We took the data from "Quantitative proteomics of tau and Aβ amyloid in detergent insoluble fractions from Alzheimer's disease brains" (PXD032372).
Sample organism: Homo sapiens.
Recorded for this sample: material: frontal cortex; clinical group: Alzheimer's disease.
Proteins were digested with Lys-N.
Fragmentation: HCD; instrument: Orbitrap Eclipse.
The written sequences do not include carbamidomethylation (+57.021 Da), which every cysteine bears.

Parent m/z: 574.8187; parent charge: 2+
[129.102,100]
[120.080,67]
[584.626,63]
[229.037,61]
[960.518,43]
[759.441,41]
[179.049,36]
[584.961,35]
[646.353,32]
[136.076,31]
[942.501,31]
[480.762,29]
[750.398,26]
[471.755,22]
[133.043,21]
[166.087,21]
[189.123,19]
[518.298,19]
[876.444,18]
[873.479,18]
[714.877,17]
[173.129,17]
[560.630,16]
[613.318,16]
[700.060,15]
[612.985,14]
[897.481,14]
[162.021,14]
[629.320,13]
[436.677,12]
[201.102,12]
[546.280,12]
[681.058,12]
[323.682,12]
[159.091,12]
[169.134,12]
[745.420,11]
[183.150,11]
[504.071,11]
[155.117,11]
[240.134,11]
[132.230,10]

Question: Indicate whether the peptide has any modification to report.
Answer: No modification to report.

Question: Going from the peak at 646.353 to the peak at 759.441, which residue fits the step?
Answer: The match is leucine or isoleucine (L/I): gap 113.088, residue mass 113.084.

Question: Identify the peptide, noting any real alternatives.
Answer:
* KEFLQINSLG (prob. 0.99)

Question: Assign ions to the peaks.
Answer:
immonium F	120.080
y2	189.123
b2-H2O	240.134
b5 2+	323.682
b8-H2O 2+	471.755
b8 2+	480.762
b4	518.298
b5-NH3	629.320
b5	646.353
b6	759.441
b7	873.479
b8-H2O	942.501
b8	960.518

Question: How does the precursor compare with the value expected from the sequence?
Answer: The calculated m/z equals 574.8191; accordingly, the error equals -0.8 ppm.